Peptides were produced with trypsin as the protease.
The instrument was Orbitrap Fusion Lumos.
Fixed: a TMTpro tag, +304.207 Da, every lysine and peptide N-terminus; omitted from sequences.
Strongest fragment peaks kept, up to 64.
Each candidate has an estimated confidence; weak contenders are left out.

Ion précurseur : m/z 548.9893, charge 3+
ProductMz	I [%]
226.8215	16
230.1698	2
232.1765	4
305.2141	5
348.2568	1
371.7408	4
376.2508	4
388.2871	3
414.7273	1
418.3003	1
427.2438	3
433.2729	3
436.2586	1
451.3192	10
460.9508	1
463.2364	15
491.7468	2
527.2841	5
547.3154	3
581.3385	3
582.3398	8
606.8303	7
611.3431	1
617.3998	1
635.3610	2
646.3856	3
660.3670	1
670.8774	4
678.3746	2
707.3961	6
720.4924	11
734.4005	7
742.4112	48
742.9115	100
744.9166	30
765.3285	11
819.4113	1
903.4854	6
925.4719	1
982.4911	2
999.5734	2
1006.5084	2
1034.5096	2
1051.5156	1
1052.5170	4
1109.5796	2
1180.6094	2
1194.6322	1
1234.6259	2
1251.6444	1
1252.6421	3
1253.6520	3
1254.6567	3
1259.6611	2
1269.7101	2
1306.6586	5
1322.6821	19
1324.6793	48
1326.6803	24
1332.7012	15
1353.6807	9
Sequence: AGNVAADGVIK with a sodium ion in place of a proton (+21.982 Da); the site is not settled (weak, 40%); or other (weak, 60%)
Measured neutral mass: 1643.946 Da
Ion assignments:
y4: 720.4924
y1: 451.3192
intact tag: 305.2141
b1: 376.2508
b3: 547.3154
b2: 433.2729
b4: 646.3856
b8: 982.4911
y10²⁺: 635.3610
y7: 999.5734
y10: 1269.7101
a1: 348.2568
b10: 1194.6322
b7: 925.4719